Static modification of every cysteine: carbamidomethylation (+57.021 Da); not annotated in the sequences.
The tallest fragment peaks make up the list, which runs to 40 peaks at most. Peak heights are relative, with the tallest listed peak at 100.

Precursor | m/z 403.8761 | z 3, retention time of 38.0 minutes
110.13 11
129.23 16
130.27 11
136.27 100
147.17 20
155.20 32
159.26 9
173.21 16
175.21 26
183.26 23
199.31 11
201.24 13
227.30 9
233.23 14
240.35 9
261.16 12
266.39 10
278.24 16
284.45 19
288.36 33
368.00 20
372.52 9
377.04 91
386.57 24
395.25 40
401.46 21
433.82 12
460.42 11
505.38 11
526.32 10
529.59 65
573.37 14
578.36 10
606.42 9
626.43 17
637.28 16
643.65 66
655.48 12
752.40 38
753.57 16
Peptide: EAGSIPEELHK (confidence 99%)
PTMs: none
Formula: C52H84N14O19
Calculated monoisotopic mass: 1208.6037 Da
Share of listed intensity explained: 35%
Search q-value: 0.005
From protein: Alpha-ketoglutarate-dependent dioxygenase FTO (Fto, Q8BGW1)
Species: Mus musculus
Measured neutral mass: 1208.606 Da
Residues the ladder does not order: E1-A2, G3-I5
Assigned peaks:
m/z 377.04: y6^2+
m/z 752.40: y6
m/z 183.26: b2-H2O
m/z 147.17: y1
m/z 284.45: y2
m/z 173.21: a2 or b4^2+
m/z 278.24: b6^2+
m/z 753.57: y6 M+1
m/z 129.23: y1-H2O
m/z 201.24: b2
m/z 655.48: y5
m/z 199.31: y3^2+
m/z 505.38: y9^2+
m/z 110.13: imm. H
m/z 526.32: y4

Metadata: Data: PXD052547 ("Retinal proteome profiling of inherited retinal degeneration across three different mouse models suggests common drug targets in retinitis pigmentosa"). The biological source of the sample is Mus musculus. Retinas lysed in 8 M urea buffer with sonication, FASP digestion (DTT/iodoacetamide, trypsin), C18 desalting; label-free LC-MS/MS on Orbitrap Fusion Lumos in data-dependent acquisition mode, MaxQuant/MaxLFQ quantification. Conditions of this sample: material: retina; genotype: RhoP23H/WT heterozygous; health: retinitis pigmentosa model (autosomal dominant). Proteins were subjected to digestion with trypsin. MS/MS on Orbitrap Fusion Lumos, fragmentation by HCD. Fragments were measured at unit resolution, so match them within 0.5 m/z.